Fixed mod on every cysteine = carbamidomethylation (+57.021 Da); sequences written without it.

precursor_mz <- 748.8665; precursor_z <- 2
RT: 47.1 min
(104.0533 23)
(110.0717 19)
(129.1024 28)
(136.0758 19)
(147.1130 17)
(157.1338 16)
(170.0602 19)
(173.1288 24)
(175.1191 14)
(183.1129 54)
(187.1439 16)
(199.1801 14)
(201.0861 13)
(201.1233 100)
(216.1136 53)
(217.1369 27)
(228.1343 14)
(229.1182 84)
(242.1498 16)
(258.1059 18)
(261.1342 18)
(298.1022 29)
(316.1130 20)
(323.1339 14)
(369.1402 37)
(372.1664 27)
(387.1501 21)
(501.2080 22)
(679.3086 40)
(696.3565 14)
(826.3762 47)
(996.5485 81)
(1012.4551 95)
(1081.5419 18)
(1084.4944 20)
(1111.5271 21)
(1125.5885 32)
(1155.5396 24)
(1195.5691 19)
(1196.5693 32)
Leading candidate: VEIADCLSVAYEK
Estimated confidence: 90%
Also possible: none close
Formula: C65H105N15O23S
Explained intensity: 25%
Bond coverage: 5 of 12
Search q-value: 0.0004
Source protein: 26S proteasome non-ATPase regulatory subunit 8 (PSYICH_LOCUS3284, A0A9P0G6P7)
Taxon: Psylliodes chrysocephalus
Order not fixed by the main ion series: V1-E2, D5-L7, S8-E12
Fragment annotation:
(104.0533 23) (?)
(110.0717 19) (?)
(129.1024 28) (y_1-H2O)
(136.0758 19) (imm(Y))
(147.1130 17) (y_1)
(157.1338 16) (?)
(170.0602 19) (?)
(173.1288 24) (?)
(175.1191 14) (?)
(183.1129 54) (?)
(187.1439 16) (?)
(199.1801 14) (?)
(201.0861 13) (?)
(201.1233 100) (a_2)
(216.1136 53) (?)
(217.1369 27) (?)
(228.1343 14) (?)
(229.1182 84) (b_2)
(242.1498 16) (?)
(258.1059 18) (?)
(261.1342 18) (?)
(298.1022 29) (?)
(316.1130 20) (?)
(323.1339 14) (?)
(369.1402 37) (?)
(372.1664 27) (?)
(387.1501 21) (?)
(501.2080 22) (?)
(679.3086 40) (?)
(696.3565 14) (y_6)
(826.3762 47) (?)
(996.5485 81) (?)
(1012.4551 95) (?)
(1081.5419 18) (?)
(1084.4944 20) (y_9)
(1111.5271 21) (?)
(1125.5885 32) (?)
(1155.5396 24) (y_10)
(1195.5691 19) (?)
(1196.5693 32) (?)
Likely co-fragmented peptide: EGEAVWFGCEVSK, 2+, precursor 749.34. Ions: b_3 = 316.1130; b_4 = 387.1501; y_6 = 679.3086; y_7 = 826.3762; y_8 = 1012.4551; y_9 = 1111.5271

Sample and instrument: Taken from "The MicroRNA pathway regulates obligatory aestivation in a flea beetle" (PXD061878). Taxonomy: Psylliodes chrysocephalus. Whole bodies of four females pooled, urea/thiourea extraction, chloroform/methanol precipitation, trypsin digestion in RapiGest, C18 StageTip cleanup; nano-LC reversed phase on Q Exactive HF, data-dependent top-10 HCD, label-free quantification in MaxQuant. The sample: material: whole body, adult females (pool of 4). Protease for the digest: trypsin. Fragment ions were generated by HCD.